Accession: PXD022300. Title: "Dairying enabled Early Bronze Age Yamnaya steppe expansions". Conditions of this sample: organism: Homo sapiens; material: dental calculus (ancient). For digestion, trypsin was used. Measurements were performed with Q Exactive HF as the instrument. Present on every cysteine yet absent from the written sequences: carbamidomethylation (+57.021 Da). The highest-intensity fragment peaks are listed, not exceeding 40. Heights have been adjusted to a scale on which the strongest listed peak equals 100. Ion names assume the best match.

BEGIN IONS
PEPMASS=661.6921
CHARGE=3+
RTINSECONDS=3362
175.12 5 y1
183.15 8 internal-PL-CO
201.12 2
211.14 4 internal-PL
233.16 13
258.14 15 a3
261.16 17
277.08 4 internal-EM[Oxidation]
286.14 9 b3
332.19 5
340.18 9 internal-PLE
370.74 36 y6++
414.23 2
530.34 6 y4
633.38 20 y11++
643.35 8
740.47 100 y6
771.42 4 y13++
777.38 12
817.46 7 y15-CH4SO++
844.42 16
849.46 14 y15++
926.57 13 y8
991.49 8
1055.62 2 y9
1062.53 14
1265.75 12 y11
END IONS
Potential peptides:
* GDLGVEM[Oxidation]PLESVPLVQKR: high, 90%
Modifications: oxidation on M7 | Mass error: +1.9 ppm | Explained intensity: 73% | Backbone bonds with an ion: 8 of 17 | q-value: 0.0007